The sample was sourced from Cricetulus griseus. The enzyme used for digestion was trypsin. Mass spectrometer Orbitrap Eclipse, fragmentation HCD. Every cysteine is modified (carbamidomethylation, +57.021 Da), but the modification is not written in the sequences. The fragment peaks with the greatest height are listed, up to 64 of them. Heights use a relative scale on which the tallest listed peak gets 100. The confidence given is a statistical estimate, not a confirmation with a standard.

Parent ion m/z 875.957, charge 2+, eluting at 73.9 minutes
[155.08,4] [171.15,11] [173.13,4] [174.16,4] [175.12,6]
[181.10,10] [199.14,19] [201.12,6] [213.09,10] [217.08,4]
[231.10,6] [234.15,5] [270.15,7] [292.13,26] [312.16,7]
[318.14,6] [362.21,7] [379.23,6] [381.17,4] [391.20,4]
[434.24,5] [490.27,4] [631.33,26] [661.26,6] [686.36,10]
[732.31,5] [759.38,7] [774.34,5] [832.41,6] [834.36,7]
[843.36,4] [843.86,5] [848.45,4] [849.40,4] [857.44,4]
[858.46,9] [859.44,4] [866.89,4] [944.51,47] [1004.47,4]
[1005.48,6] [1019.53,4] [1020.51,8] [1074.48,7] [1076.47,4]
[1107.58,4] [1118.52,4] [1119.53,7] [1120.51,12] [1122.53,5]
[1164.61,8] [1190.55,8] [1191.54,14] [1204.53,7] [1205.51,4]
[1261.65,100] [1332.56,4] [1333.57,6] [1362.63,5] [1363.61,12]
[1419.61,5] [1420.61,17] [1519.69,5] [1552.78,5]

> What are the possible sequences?
VVYQPGYPNSIVSTAR (almost certain)

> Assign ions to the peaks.
y1 (175.12); y4 (434.24); y9 (944.51); y10 (1107.58); y11 (1164.61); y12 (1261.65); y12++ (631.33); y14 (1552.78); b2 (199.14); b3 (362.21); b4 (490.27); y13-H2O++ (686.36); a2 (171.15); internal-PG (155.08); internal-SI-CO (173.13); internal-SI (201.12); internal-YQ (292.13); internal-PGY (318.14); internal-VYQ (391.20)

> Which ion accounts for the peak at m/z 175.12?
The peak at m/z 175.12 belongs to y1, i.e. the last residue (R), charge 1+.